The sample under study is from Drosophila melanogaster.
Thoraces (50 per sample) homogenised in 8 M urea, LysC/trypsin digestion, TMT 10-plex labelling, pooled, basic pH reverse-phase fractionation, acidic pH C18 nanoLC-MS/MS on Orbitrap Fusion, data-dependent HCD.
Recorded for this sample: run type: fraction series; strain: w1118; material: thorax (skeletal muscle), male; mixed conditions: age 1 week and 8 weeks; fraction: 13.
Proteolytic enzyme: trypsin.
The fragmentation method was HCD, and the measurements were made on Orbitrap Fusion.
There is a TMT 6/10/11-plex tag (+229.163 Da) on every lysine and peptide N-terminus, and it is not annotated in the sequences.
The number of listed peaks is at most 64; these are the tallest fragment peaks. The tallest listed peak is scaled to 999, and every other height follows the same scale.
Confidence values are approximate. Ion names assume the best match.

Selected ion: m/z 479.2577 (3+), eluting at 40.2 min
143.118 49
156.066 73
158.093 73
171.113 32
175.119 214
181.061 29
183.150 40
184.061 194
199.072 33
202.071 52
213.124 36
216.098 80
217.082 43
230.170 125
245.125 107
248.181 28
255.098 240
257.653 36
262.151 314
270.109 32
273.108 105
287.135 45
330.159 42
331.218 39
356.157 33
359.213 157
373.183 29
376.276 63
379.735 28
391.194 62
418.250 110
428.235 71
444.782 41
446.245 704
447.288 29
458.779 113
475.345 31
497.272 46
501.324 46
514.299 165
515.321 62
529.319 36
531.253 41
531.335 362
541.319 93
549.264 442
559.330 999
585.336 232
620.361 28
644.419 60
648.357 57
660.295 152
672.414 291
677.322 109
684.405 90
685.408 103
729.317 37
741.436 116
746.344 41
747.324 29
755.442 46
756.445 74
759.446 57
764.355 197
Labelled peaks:
y1 +R: 175.12
y2 +S: 262.15
y3 +E: 391.19
y5 +AS: 549.26
y6 +Q: 677.32
y7 +S: 764.36
b1 +E: 359.21
b2 +S: 446.25
b3 +L: 559.33
b4 +L: 672.41
b5 +S: 759.45
y1-NH3: 158.09
y2-NH3: 245.13
y3-H2O: 373.18
y5-H2O: 531.25
y6-NH3: 660.30
y6-H2O²⁺: 330.16
y7-H2O: 746.34
y7-NH3: 747.32
b2-H2O: 428.24
b3-H2O: 541.32
b5-H2O: 741.44
a1: 331.22
a2: 418.25
a3: 531.34
a4: 644.42
int SE-H2O: 199.07
int SQ: 216.10
int SE: 217.08
int SQA: 287.14
intact tag: 230.17
Putative peptide: ESLLSQASESR, probability 99%
PTMs: only the fixed ones
Molecular formula: C56[13C]4H103N16[15N]O23
Monoisotopic mass: 1434.7517 Da
Mass error: -0.3 ppm
Matched intensity: 69%
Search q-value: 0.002
Protein match: Microtubule-associated protein futsch (futsch, Q9W596)
Location: 4728-4738
Order not fixed by the main ion series: A7-S8